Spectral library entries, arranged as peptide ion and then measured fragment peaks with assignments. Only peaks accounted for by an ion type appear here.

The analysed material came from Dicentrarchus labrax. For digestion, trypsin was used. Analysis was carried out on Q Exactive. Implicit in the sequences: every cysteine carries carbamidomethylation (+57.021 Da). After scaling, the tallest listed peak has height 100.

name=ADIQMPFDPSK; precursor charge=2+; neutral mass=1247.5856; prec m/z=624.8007
[88.040,4] (immonium D);[101.071,24] (immonium Q);[104.053,4] (immonium M);[120.081,100] (immonium F);[129.102,16] (y1-H2O)
[130.086,7] (y1-NH3);[147.113,11] (y1);[159.076,6] (a2);[187.071,11] (b2);[234.145,13] (y2)
[272.160,5] (a3);[300.155,11] (b3);[313.187,7] (y3-H2O);[331.198,78] (y3);[345.677,4] (y6++)
[357.177,5] (int DIQ);[360.155,24] (int PFD);[428.215,11] (b4);[446.224,14] (y4);[491.197,7] (int MPFD)
[559.253,4] (b5);[593.293,7] (y5);[672.338,3] (y6-H2O);[690.345,70] (y6);[821.383,26] (y7)
[949.438,5] (y8)
END
P(correct): 99%

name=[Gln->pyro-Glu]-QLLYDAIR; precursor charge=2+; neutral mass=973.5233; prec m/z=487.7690
[84.045,2] (a1);[86.097,100] (immonium L/I);[136.076,48] (immonium Y);[157.133,1] (int AI-CO);[158.092,2] (y1-NH3)
[175.119,20] (y1);[185.128,1] (int AI);[197.128,10] (a2);[225.123,2] (b2);[249.159,11] (int LY-CO)
[271.175,3] (y2-NH3);[277.154,2] (int LY);[279.097,3] (int YD);[288.202,6] (y2);[300.157,1] (int DAI)
[310.212,3] (a3);[338.207,5] (b3);[350.134,3] (int YDA);[359.239,30] (y3);[392.181,3] (int LYD)
[457.240,2] (y4-NH3);[474.267,50] (y4);[637.329,33] (y5);[750.412,3] (y6)
END
P(correct): 99%